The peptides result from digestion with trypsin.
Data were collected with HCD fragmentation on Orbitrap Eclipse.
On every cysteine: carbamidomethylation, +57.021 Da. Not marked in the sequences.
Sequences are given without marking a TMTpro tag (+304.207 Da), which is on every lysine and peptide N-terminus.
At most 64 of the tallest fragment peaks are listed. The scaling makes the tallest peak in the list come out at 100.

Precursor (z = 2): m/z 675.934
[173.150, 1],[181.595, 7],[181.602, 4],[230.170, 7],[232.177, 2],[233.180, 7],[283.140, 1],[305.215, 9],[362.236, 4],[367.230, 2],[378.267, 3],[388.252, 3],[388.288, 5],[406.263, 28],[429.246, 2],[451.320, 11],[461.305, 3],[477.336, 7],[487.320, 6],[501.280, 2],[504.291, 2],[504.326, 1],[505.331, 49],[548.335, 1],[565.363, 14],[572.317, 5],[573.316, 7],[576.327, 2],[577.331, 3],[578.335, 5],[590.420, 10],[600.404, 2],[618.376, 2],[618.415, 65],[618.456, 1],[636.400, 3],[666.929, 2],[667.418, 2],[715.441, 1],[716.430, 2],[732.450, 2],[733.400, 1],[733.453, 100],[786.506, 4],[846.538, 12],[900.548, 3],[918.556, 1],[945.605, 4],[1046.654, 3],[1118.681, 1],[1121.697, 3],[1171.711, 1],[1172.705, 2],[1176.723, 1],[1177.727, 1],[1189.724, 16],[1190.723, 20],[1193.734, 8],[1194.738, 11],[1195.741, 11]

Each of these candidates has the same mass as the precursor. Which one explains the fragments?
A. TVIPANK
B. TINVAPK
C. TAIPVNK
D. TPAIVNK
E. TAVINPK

A. Series b and y, matched ions: 12 for A, 5 for B, 6 for C, 6 for D and 5 for E.

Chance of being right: 99%
Identified fragments:
283.140 → internal-PAN
305.215 → cleaved tag
367.230 → y4++
378.267 → a1
406.263 → b1
451.320 → y1
477.336 → a2
487.320 → b2-H2O
505.331 → b2
548.335 → y2-NH3
565.363 → y2
590.420 → a3
600.404 → b3-H2O
618.415 → b3
636.400 → y3
666.929 → prec-H2O++
667.418 → prec-NH3++
715.441 → y4-H2O
716.430 → y4-NH3
733.453 → y4
786.506 → b5
846.538 → y5
900.548 → b6
945.605 → y6